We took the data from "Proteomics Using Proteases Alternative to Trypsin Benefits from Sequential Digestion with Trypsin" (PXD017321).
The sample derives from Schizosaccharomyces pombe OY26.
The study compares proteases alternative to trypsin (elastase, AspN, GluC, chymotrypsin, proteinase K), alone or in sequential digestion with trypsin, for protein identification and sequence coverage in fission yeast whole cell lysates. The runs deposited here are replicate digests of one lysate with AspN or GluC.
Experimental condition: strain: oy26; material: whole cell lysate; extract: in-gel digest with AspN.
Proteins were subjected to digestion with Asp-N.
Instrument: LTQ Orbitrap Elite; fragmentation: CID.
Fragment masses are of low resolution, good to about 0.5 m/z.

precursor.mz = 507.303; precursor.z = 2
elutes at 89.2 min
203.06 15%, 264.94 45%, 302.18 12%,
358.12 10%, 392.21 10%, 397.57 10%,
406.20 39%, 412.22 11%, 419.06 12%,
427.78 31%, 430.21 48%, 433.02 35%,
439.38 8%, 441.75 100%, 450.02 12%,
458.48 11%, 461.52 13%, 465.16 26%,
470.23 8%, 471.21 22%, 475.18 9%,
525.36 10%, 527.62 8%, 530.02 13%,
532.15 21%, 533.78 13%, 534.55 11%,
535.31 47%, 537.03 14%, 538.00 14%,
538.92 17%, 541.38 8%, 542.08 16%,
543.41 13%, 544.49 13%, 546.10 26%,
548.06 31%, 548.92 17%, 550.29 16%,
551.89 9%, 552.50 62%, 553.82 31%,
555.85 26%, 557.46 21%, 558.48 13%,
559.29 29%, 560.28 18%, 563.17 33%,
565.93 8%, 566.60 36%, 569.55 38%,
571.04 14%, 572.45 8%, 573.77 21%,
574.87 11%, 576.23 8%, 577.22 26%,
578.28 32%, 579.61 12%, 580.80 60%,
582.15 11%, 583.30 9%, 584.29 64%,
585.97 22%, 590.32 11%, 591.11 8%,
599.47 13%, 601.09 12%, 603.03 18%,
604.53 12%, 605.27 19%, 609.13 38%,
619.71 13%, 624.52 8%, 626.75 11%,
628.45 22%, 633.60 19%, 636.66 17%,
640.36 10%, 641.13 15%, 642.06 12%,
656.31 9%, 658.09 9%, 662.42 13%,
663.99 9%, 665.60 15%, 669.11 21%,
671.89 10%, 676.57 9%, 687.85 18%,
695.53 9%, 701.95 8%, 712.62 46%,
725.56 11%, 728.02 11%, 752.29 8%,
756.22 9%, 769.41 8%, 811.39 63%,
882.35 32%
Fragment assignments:
y2+ +AL	203.06
y3+ +V	302.18
y4+ +Q	430.21
y6+ +II	656.31
b3+ +DNK	358.12
b4+ +I	471.21
b5+ +I	584.29
b7+ +QV	811.39
b7++	406.20
b8+ +A	882.35
b8++	441.75
Possible sequences: {"DNKIIQVAL": "high, 99%"}
Calculated mass: 1012.5917 Da; Share of listed intensity explained: 21%; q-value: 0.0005; Observed mass: 1012.591 Da; Order not shown by the fragments: D1-K3